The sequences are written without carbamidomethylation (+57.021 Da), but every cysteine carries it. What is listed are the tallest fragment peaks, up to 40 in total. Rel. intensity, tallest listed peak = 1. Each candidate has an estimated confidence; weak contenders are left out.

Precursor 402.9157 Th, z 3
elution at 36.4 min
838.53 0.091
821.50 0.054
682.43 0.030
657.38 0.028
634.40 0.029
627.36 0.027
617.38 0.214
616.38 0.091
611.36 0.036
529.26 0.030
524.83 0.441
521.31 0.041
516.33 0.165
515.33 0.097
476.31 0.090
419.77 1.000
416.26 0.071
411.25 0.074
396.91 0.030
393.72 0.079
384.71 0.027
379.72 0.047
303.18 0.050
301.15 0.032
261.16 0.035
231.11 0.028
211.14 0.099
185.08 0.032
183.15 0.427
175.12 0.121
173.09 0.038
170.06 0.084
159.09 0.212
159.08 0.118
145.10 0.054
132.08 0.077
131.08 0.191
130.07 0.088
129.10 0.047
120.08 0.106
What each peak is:
  131.08 a2
  159.08 b2
  175.12 y1
  183.15 int(PI-CO)
  211.14 int(PI)
  396.91 p-H2O 3+
  411.25 y7-NH3 2+
  419.77 y7 2+
  476.31 y8 2+
  524.83 y9 2+
  611.36 y5-NH3
  821.50 y7-NH3
  838.53 y7
Peptide call: GTPIPLSRPLR (0.90)
Mass error: +0.7 ppm
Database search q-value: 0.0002
Neutral mass: 1205.725 Da

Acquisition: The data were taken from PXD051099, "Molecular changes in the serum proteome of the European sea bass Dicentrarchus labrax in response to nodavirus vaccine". The sample material stems from Dicentrarchus labrax. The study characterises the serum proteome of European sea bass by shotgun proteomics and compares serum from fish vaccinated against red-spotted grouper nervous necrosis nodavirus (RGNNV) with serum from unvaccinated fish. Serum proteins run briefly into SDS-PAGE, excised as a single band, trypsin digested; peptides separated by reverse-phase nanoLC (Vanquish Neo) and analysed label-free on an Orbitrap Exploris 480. Experimental condition: material: blood serum. Proteolysis was carried out with trypsin. MS instrument: Orbitrap Exploris 480.